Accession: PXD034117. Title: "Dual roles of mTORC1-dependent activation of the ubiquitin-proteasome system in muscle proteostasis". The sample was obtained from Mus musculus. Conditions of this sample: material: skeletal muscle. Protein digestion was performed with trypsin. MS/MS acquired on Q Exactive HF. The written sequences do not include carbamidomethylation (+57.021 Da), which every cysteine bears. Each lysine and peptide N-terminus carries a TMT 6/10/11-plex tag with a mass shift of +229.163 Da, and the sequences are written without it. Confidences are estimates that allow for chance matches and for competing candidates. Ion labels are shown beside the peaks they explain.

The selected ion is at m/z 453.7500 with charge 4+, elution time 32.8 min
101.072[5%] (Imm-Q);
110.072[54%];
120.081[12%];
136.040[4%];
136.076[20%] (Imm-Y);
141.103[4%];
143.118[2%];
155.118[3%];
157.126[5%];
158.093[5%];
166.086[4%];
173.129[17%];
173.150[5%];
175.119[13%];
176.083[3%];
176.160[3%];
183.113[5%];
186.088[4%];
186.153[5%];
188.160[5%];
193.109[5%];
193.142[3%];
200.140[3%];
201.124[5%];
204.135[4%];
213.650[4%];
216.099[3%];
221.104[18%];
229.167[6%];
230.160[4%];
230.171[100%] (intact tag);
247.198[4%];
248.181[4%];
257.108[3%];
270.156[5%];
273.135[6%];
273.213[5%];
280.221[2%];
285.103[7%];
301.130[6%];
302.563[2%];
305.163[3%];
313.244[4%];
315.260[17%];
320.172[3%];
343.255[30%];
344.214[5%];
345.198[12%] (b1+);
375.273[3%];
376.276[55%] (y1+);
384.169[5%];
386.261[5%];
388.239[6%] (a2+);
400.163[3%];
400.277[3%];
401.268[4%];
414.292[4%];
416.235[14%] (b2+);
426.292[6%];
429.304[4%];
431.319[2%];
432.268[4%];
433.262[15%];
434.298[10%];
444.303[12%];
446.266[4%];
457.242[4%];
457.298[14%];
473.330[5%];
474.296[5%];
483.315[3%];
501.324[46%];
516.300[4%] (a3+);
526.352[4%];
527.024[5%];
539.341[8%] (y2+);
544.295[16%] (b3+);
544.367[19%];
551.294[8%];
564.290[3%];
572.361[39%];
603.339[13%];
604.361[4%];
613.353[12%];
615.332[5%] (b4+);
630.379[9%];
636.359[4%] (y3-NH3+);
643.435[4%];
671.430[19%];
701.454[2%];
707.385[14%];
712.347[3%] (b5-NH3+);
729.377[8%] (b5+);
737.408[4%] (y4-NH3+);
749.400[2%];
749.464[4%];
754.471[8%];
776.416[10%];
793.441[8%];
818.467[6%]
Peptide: DAQANITNTNYK at M+1, probability 80%
Likely co-fragmented peptide: LTGAVM[Oxidation]HYGNM[Oxidation]K/4 at m/z 453.74, with b2+ 444.30, b3+ 501.32, b4+ 572.36, b5+ 671.43, b6+ 818.47